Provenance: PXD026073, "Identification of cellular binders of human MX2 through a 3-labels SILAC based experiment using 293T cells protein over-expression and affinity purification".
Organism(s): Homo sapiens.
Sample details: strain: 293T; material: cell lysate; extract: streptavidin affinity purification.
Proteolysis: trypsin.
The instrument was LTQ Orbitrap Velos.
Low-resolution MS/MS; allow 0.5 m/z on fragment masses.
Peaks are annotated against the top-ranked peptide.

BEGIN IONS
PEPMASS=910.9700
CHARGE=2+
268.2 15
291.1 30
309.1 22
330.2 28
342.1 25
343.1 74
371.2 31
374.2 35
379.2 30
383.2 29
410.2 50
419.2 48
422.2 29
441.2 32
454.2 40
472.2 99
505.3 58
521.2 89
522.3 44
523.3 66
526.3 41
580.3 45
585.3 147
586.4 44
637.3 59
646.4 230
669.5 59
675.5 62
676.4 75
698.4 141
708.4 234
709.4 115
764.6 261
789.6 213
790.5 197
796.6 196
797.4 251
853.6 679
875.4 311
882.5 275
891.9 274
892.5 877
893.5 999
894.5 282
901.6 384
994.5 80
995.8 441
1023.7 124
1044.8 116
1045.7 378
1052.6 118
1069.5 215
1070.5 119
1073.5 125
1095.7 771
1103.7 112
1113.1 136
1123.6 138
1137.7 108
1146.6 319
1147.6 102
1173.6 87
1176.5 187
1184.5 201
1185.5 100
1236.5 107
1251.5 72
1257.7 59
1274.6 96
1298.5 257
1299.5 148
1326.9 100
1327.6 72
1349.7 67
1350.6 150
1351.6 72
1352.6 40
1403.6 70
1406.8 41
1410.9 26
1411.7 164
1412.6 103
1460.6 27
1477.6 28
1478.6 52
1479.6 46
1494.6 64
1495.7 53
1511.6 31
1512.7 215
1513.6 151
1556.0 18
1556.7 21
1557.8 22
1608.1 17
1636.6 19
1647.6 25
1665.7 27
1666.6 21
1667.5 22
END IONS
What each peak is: 268.2 [y2-H2O]; 291.1 [b3-H2O]; 309.1 [b3]; 343.1 [y3]; 410.2 [b4]; 472.2 [y4]; 505.3 [b5-H2O]; 523.3 [b5]; 585.3 [y5]; 586.4 [y5 isotope]; 637.3 [b6]; 698.4 [y6]; 853.6 [y15(2+)]; 901.6 [precursor-H2O(2+)]; 994.5 [b9]; 1069.5 [y9]; 1070.5 [y9 isotope]; 1123.6 [b10]; 1184.5 [y10]; 1185.5 [y10 isotope]; 1236.5 [b11]; 1298.5 [y11]; 1299.5 [y11 isotope]; 1349.7 [b12]; 1411.7 [y12]; 1412.6 [y12 isotope]; 1460.6 [b13-H2O]; 1478.6 [b13]; 1479.6 [b13 isotope]; 1494.6 [y13-H2O]; 1512.7 [y13]; 1513.6 [y13 isotope]
Sequence: DGK[+8.0142]TLNDELEIIEGMK[+8.0142]
Conf.: secure
Modifications: a heavy SILAC label on K3 and a heavy SILAC label on K16
Theoretical neutral mass: 1819.9208 Da
Intensity explained: 30%
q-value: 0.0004
Organism: Homo sapiens
Precursor neutral mass: 1819.925 Da
Residues whose order the peaks leave open: G2-K3, E8-L9, G14-K16